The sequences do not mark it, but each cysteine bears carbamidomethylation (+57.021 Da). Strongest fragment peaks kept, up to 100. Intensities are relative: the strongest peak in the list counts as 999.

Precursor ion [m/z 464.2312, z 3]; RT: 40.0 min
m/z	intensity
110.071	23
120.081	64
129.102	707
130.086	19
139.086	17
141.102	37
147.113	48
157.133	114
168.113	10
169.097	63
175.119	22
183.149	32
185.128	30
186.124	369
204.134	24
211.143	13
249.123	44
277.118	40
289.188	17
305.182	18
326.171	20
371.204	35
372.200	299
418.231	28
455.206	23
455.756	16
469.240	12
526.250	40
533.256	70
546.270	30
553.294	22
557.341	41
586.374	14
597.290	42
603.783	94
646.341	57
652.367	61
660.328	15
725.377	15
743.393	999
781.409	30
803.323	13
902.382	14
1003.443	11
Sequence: ALDSAERDEVTGK, 90%
Molecular formula: C56H95N17O24
Theoretical neutral mass: 1389.6736 Da
Share of listed intensity explained: 40%
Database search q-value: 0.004
Marked peaks: y1 (147.113), y2 (204.134), y3 (305.182), y10++ (546.270), y11++ (603.783), y12++ (660.328), b2 (185.128), y1-H2O (129.102), y1-NH3 (130.086), y2-H2O (186.124), a2 (157.133)

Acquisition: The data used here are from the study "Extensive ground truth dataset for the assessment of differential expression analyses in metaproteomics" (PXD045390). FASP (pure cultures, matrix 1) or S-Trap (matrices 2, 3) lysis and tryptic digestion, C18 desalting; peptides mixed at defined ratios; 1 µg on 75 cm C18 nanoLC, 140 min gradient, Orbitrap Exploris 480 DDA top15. The protein sample was treated with trypsin for digestion. Spectra were recorded on Orbitrap Exploris 480 using HCD fragmentation.